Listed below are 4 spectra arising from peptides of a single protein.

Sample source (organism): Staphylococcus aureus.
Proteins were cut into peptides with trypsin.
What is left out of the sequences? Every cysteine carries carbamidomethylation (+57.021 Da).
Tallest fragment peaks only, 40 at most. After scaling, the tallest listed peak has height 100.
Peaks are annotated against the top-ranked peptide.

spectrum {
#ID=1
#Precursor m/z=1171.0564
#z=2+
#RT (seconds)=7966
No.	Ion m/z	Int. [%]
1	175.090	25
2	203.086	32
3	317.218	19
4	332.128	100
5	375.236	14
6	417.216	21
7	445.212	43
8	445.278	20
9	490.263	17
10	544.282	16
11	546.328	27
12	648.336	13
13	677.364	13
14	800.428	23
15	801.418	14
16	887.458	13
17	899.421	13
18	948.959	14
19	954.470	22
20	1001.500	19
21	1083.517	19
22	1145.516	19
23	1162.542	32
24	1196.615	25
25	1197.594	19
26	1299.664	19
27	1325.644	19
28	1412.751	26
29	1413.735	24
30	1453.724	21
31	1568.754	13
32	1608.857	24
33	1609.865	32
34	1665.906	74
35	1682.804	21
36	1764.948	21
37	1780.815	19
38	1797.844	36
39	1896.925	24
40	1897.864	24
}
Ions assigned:
- 317.218: y(3) +AVK
- 445.278: y(4) +Q
- 546.328: y(5) +T
- 677.364: y(6) +M
- 954.470: y(8) +NY
- 1083.517: y(9) +E
- 1196.615: y(10) +L
- 1325.644: y(11) +E
- 1453.724: y(12) +K
- 1568.754: y(13) +D
- 1682.804: y(14) +N
- 1797.844: y(15) +D
- 899.421: y(15)(2+)
- 1896.925: y(16) +V
- 948.959: y(16)(2+)
- 203.086: b(2) +AM
- 332.128: b(3) +E
- 445.212: b(4) +I
- 544.282: b(5) +V
- 1145.516: b(10)
- 1780.815: y(15)-NH3
- 175.090: a(2)
- 417.216: a(4)
- 1162.542: prec-NH3(2+)
First choice: AMEIVDNDKELENYMTQAVK
Probability: 0.99
Could also be: none
Likely interfering peptide: LGGYDAVGPVLQGLNSPVNDLSR, charge 2, m/z 1171.11; its peaks: y(3) 375.236, y(4) 490.263, y(7) 800.428, y(8) 887.458, y(9) 1001.500, y(12) 1299.664, y(13) 1412.751

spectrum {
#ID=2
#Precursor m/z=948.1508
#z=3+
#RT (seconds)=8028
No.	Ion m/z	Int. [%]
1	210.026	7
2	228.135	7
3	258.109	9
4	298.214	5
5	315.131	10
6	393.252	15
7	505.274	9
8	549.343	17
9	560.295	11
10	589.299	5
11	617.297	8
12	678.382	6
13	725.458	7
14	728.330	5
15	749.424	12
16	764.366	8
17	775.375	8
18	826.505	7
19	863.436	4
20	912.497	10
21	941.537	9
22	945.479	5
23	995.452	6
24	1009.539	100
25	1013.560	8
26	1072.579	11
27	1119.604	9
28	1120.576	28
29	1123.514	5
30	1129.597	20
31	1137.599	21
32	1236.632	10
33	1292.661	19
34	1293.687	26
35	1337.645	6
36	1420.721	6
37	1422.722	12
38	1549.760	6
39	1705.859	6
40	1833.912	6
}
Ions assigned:
- 393.252: y(3) +FVK
- 549.343: y(5) +GV
- 678.382: y(6) +E
- 749.424: y(7) +A
- 1009.539: y(9) +PY
- 505.274: y(9)(2+)
- 1137.599: y(10) +Q
- 1293.687: y(12) +GV
- 1422.722: y(13) +E
- 298.214: b(3) +AII
- 725.458: b(7)
- 826.505: b(8) +T
- 941.537: b(9) +D
- 1072.579: b(10) +M
- 1129.597: b(11) +G
- 1292.661: b(12) +Y
- 1420.721: b(13) +Q
- 1549.760: b(14) +E
- 1705.859: b(16) +GV
- 1833.912: b(17) +Q
- 1120.576: y(10)-NH3
- 560.295: y(10)-H2O(2+)
- 228.135: internal VQ
- 258.109: internal QE
- 315.131: internal QEG
- 617.297: internal PYAEGV
First choice: AIIGEKLTDMGYQEGVQPYAEGVFVK
Probability: 0.99
Could also be: none

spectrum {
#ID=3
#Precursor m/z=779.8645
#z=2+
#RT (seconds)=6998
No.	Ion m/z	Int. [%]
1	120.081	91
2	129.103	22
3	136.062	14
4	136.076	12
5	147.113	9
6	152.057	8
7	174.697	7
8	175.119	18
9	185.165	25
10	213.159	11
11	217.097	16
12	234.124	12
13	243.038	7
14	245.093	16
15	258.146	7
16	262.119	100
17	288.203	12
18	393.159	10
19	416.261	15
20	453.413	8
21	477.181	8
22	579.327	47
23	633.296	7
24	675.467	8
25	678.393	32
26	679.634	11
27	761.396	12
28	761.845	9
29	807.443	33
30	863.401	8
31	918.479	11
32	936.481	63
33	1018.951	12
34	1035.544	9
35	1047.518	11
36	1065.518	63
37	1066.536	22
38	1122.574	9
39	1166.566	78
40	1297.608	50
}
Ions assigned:
- 175.119: y(1) +R
- 288.203: y(2) +L
- 416.261: y(3) +Q
- 579.327: y(4) +Y
- 678.393: y(5) +V
- 807.443: y(6) +E
- 936.481: y(7) +E
- 1065.518: y(8) +E
- 1166.566: y(9) +T
- 1297.608: y(10) +M
- 262.119: b(2) +FN
- 393.159: b(3) +M
- 1047.518: y(8)-H2O
- 245.093: b(2)-NH3
- 477.181: b(4)-NH3
- 234.124: a(2)
- 120.081: Imm-F
- 136.076: Imm-Y
First choice: FNMTEEEVYQLR
Probability: 0.99
Could also be: none

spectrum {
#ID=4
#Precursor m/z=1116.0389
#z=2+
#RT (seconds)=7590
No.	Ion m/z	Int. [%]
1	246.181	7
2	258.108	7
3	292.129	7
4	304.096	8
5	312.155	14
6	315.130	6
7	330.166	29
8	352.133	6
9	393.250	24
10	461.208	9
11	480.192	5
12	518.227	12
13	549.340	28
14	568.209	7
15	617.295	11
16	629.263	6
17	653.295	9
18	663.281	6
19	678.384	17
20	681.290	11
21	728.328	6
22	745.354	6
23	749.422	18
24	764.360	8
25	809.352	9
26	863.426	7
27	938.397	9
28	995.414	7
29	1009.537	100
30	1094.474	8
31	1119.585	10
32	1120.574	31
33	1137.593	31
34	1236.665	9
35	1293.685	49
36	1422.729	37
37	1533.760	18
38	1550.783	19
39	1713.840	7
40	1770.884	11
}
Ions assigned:
- 246.181: y(2) +VK
- 393.250: y(3) +F
- 549.340: y(5) +GV
- 678.384: y(6) +E
- 749.422: y(7) +A
- 1009.537: y(9) +PY
- 1137.593: y(10) +Q
- 1236.665: y(11) +V
- 1293.685: y(12) +G
- 1422.729: y(13) +E
- 1550.783: y(14) +Q
- 1713.840: y(15) +Y
- 1770.884: y(16) +G
- 330.166: b(3) +LTD
- 461.208: b(4) +M
- 518.227: b(5) +G
- 681.290: b(6) +Y
- 809.352: b(7) +Q
- 938.397: b(8) +E
- 995.414: b(9) +G
- 1094.474: b(10) +V
- 1119.585: y(10)-H2O
- 1120.574: y(10)-NH3
- 1533.760: y(14)-NH3
- 312.155: b(3)-H2O
- 663.281: b(6)-H2O
- 653.295: a(6)
- 258.108: internal QE
- 292.129: internal YQ
- 304.096: internal DMG
- 315.130: internal QEG
- 352.133: internal MGY
- 480.192: internal MGYQ
- 617.295: internal PYAEGV
First choice: LTDMGYQEGVQPYAEGVFVK
Probability: 0.99
Could also be: none

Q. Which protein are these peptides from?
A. Carbamoyl phosphate synthase large chain (carB, P63739).

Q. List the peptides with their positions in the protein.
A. FNMTEEEVYQLR (499-510), AMEIVDNDKELENYMTQAVK (716-735), AIIGEKLTDMGYQEGVQPYAEGVFVK (859-884), LTDMGYQEGVQPYAEGVFVK (865-884).

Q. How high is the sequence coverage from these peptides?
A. 58 of 1057 residues (5%).